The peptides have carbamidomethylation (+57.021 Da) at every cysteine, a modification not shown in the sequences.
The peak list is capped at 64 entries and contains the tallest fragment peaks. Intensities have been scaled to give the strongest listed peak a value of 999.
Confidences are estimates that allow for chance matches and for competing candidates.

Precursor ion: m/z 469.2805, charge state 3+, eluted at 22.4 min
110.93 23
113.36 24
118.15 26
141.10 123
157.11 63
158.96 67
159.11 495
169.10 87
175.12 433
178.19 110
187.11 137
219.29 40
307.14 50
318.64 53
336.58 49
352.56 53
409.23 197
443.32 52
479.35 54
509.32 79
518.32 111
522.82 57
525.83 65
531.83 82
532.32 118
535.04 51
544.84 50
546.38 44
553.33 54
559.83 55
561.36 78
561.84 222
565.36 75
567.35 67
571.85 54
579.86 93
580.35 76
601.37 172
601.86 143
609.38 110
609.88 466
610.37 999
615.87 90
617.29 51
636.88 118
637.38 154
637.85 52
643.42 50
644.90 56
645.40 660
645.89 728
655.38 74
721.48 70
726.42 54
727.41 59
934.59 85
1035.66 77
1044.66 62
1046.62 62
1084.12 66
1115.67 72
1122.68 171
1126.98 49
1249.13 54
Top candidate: [+28.0313]-SAPSTGGVK[+28.0313]K[+28.0313]PHR [0.90]
Modifications: dimethylation on the N-terminus, dimethylation on K9 and dimethylation on K10 | Molecular formula: C62H108N20O17 | Explained intensity: 56% | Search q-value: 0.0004 | Measured neutral mass: 1404.820 Da
Peak identities:
| m/z | ion |
|---|---|
| 610.37 | y11^2+ |
| 645.89 | y12^2+ |
| 159.11 | a2 |
| 175.12 | y1 |
| 561.84 | y10^2+ |
| 409.23 | y3 |
| 601.37 | y11-H2O^2+ |
| 1122.68 | y10 |
| 637.38 | y12-NH3^2+ |
| 601.86 | y11-NH3^2+ |
| 187.11 | b2 |
| 636.88 | y12-H2O^2+ |
| 518.32 | y9^2+ |
| 169.10 | b2-H2O |
| 934.59 | y8 |
| 509.32 | y9-H2O^2+ |
| 1035.66 | y9 |
| 565.36 | y4 |
| 721.48 | y5 |
| 157.11 | y1-H2O |
| 553.33 | y10-NH3^2+ |

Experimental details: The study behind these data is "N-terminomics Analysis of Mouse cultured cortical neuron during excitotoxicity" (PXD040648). organism=Mus musculus. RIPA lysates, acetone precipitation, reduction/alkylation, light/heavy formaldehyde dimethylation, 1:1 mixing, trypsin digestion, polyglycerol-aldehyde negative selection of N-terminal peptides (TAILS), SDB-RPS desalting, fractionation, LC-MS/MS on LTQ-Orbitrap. Cleavage enzyme: trypsin. The peptide ions were fragmented by HCD; the mass spectrometer was LTQ Orbitrap.